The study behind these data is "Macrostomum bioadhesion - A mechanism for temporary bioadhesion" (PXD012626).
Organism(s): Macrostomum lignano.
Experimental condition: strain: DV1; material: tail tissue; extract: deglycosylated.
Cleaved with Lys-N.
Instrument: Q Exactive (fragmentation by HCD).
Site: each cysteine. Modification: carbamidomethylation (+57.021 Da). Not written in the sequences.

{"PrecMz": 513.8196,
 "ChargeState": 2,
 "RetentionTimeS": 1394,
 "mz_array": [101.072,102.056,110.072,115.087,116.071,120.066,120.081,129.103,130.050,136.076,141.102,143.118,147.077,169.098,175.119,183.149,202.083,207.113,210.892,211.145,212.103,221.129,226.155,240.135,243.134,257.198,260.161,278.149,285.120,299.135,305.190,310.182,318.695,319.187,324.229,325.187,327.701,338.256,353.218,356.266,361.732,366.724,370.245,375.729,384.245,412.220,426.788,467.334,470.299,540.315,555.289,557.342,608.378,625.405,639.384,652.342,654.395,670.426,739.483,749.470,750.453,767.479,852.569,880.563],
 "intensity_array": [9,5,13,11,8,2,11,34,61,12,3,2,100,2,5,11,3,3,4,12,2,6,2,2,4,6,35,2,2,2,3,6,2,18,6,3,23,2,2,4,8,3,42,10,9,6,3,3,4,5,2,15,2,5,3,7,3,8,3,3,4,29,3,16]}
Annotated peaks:
101.072	imm Q
130.050	y1-NH3
147.077	y1
183.149	PL-CO internal
202.083	SN internal
211.145	PL internal
212.103	NP internal
243.134	y2-NH3
257.198	b2
260.161	y2
299.135	SNP internal
318.695	b6-H2O^2
319.187	b6-NH3^2
324.229	PLI internal
325.187	NPL internal
327.701	b6^2
338.256	b3-H2O
356.266	b3
375.729	b7-NH3^2
384.245	b7^2
412.220	SNPL internal
470.299	y4
540.315	b5-NH3
557.342	b5
654.395	b6
739.483	a7
749.470	b7-H2O
750.453	b7-NH3
767.479	b7
852.569	a8
880.563	b8
Candidate peptides: {"KKVSNPLIQ": "99%"}
Molecular formula: C46H83N13O13 | Theoretical neutral mass: 1025.6233 Da | Cleavages seen: 6 of 8 | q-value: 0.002 | Peptide ends: one end was not made by the enzyme | Order taken from the database: S4-N5